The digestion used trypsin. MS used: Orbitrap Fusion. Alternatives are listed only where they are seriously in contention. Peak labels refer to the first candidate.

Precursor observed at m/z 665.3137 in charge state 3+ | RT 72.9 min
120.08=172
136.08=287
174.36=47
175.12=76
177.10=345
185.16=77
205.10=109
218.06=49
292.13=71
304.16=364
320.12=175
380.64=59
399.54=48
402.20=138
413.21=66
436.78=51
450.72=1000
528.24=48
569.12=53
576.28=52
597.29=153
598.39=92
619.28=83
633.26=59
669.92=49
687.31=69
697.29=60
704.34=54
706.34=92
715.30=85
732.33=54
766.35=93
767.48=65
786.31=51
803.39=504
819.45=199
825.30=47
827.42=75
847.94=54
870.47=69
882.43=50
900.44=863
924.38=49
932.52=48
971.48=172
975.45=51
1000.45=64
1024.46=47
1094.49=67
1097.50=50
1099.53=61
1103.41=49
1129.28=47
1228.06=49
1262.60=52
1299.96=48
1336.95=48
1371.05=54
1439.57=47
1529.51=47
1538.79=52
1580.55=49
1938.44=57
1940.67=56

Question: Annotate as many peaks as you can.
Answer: 175.12 = y1 | 304.16 = y2 | 706.34 = y6 | 803.39 = y7 | 402.20 = y7(2+) | 900.44 = y8 | 450.72 = y8(2+) | 971.48 = y9 | 1099.53 = y10 | 1262.60 = y11 | 205.10 = b2 | 320.12 = b3 | 633.26 = b7 | 732.33 = b8 | 1094.49 = b11 | 882.43 = y8-H2O | 715.30 = b8-NH3 | 177.10 = a2 | 292.13 = a3 | 704.34 = a8 | 597.29 = int. PPSSLD | 120.08 = immonium F | 136.08 = immonium Y

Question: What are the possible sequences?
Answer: GFDAGANVYQAPPSSLDER (almost certain)

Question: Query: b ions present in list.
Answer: b2, b3, b7, b8 and b11.